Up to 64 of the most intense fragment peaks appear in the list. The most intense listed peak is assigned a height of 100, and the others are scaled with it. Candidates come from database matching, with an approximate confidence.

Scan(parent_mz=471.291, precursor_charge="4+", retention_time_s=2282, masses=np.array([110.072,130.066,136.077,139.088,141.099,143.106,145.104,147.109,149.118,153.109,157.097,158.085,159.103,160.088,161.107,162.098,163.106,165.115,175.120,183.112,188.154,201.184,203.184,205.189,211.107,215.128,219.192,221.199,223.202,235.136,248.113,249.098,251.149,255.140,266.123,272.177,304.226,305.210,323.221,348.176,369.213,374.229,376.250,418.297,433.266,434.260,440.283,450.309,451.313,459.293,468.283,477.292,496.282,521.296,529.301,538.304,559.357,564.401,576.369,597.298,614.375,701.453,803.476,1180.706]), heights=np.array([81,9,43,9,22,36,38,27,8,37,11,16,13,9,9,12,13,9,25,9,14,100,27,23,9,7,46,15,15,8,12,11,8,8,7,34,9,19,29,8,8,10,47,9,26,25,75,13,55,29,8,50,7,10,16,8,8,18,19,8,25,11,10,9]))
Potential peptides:
  (+304.21)-ATVLNLHQHLK(+304.21), 99%
Cleavages seen: 7 of 10; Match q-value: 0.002; From protein: Nesprin-2 (SYNE2, Q8WXH0)
Annotation:
- 110.072: imm H
- 440.283: VLNL internal
- 451.313: y(1)
- 477.292: b(2)
- 376.250: b(1)
- 459.293: b(2)-H2O
- 305.210: tag ion
- 576.369: b(3)
- 564.401: y(2)
- 701.453: y(3)
- 803.476: b(5)

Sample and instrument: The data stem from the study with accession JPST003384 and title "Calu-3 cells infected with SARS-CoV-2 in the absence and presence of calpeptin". This sample is of Homo sapiens origin. Recorded for this sample: strain: Calu-3; material: cells. Digest: trypsin. Measurements were performed with TripleTOF 5600 as the instrument.